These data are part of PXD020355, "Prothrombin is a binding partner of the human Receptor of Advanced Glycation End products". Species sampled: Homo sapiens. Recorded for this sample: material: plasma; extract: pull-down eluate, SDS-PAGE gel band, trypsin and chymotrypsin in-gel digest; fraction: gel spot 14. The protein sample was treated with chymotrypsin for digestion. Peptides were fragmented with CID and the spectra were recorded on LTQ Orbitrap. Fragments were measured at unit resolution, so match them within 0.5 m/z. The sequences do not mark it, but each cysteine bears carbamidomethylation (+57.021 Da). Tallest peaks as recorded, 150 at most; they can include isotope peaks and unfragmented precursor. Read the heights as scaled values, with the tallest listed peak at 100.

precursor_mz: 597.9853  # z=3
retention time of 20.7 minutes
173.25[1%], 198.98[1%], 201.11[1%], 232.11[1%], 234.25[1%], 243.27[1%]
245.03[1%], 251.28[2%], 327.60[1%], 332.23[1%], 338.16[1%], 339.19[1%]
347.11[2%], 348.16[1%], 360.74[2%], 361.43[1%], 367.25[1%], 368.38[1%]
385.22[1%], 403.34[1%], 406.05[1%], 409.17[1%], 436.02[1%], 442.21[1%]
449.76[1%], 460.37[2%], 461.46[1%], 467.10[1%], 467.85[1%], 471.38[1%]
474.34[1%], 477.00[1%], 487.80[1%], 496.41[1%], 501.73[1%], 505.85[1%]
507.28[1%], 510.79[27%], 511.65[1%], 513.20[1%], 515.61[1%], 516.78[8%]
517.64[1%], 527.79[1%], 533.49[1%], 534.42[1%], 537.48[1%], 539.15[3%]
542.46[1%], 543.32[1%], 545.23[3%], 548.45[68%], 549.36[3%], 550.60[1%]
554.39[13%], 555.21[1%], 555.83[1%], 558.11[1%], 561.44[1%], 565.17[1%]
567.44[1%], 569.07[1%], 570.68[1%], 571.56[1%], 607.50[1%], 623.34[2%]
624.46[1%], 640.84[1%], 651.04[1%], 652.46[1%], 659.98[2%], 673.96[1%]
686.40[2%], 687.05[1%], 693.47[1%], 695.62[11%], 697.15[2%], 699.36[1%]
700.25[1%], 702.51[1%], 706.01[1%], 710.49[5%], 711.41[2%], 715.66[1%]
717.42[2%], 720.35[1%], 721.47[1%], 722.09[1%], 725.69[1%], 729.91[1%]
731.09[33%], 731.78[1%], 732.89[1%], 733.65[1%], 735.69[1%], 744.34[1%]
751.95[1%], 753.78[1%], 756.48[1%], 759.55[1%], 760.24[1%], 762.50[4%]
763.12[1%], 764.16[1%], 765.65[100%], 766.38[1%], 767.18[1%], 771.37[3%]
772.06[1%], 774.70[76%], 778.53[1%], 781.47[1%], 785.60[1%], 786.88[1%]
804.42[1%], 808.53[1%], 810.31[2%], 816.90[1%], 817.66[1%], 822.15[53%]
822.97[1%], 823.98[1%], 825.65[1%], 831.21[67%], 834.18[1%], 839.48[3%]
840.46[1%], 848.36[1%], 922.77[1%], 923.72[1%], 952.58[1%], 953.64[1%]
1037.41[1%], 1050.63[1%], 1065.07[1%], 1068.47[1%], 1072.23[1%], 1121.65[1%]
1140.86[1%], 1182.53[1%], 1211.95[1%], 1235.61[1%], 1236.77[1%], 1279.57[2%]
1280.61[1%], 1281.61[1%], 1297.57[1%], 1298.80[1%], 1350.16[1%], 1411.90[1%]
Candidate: IHPVCLPDRETAASLL
How sure: confident, 99%
Next best: none
Molecular formula: C78H130N22O24S
Calculated monoisotopic mass: 1790.9349 Da
Intensity explained: 83%
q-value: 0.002
Taxon: Homo sapiens
Neutral mass: 1790.934 Da
Ion assignments: b14-H2O++ (765.65), b14++ (774.70), b15-H2O+++ (548.45), b15++ (831.21), b15-H2O++ (822.15), b13++ (731.09), b14-H2O+++ (510.79), b15+++ or y15-H2O+++ (554.39), b12++ (695.62), b14+++ (516.78), y14-H2O++ (762.50), y14++ (771.37), b9++ (545.23), b6++ (360.74), b11++ (659.98)